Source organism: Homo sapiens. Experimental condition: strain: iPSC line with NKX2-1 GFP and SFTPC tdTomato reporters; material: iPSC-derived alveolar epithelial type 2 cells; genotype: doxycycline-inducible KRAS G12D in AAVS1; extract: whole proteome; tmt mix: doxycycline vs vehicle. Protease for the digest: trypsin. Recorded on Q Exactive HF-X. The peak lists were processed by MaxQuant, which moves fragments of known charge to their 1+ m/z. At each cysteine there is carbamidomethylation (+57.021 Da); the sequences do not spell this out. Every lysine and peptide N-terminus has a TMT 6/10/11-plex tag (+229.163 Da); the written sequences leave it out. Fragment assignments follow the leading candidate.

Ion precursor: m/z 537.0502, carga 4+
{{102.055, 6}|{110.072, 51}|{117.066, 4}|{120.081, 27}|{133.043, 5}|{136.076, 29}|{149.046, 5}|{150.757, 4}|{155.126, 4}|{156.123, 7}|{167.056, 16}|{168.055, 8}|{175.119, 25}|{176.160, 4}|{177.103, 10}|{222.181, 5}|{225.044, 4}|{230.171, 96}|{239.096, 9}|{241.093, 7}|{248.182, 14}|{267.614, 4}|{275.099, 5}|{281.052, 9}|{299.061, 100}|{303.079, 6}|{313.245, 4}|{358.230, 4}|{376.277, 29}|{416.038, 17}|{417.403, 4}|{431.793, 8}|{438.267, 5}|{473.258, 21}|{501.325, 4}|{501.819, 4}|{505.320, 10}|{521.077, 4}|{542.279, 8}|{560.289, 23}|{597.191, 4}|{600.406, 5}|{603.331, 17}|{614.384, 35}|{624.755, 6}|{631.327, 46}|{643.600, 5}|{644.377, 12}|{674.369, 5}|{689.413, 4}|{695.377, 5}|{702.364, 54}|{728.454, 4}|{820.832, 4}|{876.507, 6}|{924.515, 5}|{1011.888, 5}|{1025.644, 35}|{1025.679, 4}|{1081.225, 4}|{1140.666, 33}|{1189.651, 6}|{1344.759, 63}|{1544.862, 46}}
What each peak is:
* 376.28 = y1
* 505.32 = y2
* 431.79 = y3++
* 1025.64 = y4
* 1140.67 = y5
* 644.38 = y6++
* 1344.76 = y7
* 358.23 = b1
* 473.26 = b2
* 560.29 = b3
* 631.33 = b4
* 702.36 = b5
* 542.28 = b3-H2O
* 603.33 = a4
* 674.37 = a5
* 102.06 = imm E
* 120.08 = imm F
* 136.08 = imm Y
* 230.17 = intact tag
Best hit: QDSAAVGFDYKEK (confidence 99%)
Mods: only the fixed ones
Intensity explained: 51%
From protein: Src substrate cortactin (CTTN, Q14247)
Organism: Homo sapiens
Measured neutral mass: 2144.172 Da
Order not fixed by the main ion series: none